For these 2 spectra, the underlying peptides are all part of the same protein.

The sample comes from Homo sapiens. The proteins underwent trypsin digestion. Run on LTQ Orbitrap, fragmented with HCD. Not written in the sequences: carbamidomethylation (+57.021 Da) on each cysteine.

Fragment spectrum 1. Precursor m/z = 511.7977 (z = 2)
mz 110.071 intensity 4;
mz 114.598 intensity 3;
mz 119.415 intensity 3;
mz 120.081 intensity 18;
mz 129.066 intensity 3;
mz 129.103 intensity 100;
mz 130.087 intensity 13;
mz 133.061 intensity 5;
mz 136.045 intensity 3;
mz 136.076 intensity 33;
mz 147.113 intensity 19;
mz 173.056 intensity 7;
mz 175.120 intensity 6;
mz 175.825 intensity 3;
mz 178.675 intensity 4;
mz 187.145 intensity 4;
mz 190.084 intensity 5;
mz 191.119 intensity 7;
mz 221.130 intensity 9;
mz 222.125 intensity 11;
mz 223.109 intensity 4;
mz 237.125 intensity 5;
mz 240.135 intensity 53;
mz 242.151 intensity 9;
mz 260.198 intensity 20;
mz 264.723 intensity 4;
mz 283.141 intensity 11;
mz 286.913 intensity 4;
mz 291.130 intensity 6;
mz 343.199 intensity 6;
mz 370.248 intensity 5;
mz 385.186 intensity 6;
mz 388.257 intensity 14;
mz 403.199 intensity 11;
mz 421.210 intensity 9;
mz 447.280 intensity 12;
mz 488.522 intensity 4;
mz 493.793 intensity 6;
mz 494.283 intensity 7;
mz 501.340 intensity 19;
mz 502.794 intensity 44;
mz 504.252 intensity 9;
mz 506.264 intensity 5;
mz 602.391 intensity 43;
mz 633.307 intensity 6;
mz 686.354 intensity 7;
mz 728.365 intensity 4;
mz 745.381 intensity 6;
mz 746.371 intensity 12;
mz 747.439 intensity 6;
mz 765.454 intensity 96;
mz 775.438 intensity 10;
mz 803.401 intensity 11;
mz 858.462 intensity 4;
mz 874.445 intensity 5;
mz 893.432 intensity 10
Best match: EKYTLQLK
Confidence: firm
Runners-up: none close
Interpreted peaks: y1-H2O 129.103 | y6 765.454 | b2-H2O 240.135 | precursor-H2O 2+ 502.794 | y5 602.391 | Imm-Y 136.076 | y2 260.198 | y4 501.340 | y1 147.113 | y3 388.257 | y1-NH3 130.087 | b6-NH3 746.371 | y7 2+ 447.280 | b3-H2O 403.199 | b3 421.210 | LQ internal 242.151 | b4-H2O 504.252 | y6-H2O 747.439 | TLQ internal 343.199 | y3-H2O 370.248 | YTLQ internal 506.264

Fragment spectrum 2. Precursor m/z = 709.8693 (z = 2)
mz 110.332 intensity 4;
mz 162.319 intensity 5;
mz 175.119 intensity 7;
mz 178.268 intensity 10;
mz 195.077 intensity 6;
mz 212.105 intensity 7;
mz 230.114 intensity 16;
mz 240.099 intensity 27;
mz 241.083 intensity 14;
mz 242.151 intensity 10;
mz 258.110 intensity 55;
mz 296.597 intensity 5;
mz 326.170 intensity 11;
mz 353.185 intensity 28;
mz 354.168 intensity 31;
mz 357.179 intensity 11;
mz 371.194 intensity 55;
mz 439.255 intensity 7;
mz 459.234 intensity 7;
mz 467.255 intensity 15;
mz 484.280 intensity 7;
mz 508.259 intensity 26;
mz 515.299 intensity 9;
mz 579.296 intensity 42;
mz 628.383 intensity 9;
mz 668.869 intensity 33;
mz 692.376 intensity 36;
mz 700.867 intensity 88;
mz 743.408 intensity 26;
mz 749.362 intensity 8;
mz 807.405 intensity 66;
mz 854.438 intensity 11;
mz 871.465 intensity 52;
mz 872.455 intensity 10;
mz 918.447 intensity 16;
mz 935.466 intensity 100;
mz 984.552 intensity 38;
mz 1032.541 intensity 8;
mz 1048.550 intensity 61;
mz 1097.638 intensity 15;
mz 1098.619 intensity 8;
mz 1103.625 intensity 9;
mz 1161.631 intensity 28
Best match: QEIIQDLASM(+15.99)VR
Confidence: firm
Runners-up: none close
Interpreted peaks: y8 935.466 | precursor-H2O 2+ 700.867 | y7 807.405 | y9 1048.550 | b2 258.110 | b3 371.194 | y8-CH4SO 871.465 | y5 579.296 | y9-CH4SO 984.552 | y6 692.376 | b3-NH3 354.168 | b3-H2O 353.185 | y10 1161.631 | b2-H2O 240.099 | y4 508.259 | y7-CH4SO 743.408 | y8-NH3 918.447 | a2 230.114 | y10-CH4SO 1097.638 | b4-NH3 467.255 | b2-NH3 241.083 | IQD internal 357.179 | IQ internal 242.151 | y6-CH4SO 628.383 | y5-CH4SO 515.299 | y8-H2O 2+ 459.234 | y1 175.119 | b4 484.280

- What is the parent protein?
  Protein argonaute-3 (AGO3, Q9H9G7).

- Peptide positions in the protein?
  EKYTLQLK (315-322), QEIIQDLASMVR (637-648).

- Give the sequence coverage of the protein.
  Coverage: 20 of 860 residues, 2%.